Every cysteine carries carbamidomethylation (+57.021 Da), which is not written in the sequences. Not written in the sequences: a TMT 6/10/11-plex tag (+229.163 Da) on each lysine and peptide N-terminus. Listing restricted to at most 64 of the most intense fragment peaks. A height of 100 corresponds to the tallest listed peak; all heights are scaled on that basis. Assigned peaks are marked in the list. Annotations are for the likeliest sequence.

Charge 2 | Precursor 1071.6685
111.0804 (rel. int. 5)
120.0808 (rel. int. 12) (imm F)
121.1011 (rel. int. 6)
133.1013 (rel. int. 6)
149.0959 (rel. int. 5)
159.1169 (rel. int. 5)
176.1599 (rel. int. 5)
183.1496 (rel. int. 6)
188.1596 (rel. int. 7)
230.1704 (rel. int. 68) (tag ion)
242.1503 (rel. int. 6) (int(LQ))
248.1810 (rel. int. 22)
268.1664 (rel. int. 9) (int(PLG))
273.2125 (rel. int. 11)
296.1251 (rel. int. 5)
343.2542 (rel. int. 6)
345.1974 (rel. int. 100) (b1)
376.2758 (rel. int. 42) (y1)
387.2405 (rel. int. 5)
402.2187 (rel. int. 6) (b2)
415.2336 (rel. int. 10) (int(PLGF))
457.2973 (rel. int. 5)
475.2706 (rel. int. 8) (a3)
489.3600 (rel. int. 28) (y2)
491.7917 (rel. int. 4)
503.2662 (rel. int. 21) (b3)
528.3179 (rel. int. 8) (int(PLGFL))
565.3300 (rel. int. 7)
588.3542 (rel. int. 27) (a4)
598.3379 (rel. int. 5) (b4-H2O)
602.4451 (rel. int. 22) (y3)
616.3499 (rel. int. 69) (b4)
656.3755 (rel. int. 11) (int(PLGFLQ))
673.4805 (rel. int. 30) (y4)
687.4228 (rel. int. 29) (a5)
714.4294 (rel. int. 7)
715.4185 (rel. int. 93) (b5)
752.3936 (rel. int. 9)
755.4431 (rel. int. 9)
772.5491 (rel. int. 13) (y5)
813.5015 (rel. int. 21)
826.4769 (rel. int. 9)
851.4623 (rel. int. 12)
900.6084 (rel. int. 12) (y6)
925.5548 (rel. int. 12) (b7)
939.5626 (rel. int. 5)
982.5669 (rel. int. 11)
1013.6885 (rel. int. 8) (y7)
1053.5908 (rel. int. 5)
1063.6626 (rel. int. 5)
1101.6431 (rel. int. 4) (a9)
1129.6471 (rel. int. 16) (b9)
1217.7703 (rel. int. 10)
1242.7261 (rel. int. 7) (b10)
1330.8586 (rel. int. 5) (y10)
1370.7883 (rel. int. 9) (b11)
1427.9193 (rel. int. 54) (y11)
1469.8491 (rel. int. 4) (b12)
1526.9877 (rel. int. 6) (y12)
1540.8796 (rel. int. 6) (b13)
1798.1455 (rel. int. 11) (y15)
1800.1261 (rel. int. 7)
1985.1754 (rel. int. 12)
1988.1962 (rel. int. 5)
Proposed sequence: N(deam)GTIVPLGFLQVALLK
Confidence: high
Elemental formula: C96[13C]8H174N20[15N]2O25
Calculated mass: 2141.3230 Da
Residues whose order the peaks leave open: G8-F9

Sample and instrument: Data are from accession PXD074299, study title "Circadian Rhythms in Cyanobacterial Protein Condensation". Sample species: Synechococcus elongatus PCC 7942 = FACHB-805. Recorded for this sample: strain: PCC 7942; time: dusk; extract: soluble supernatant fraction. The proteins had been digested by trypsin. Fragmentation: HCD; instrument: Orbitrap Fusion Lumos.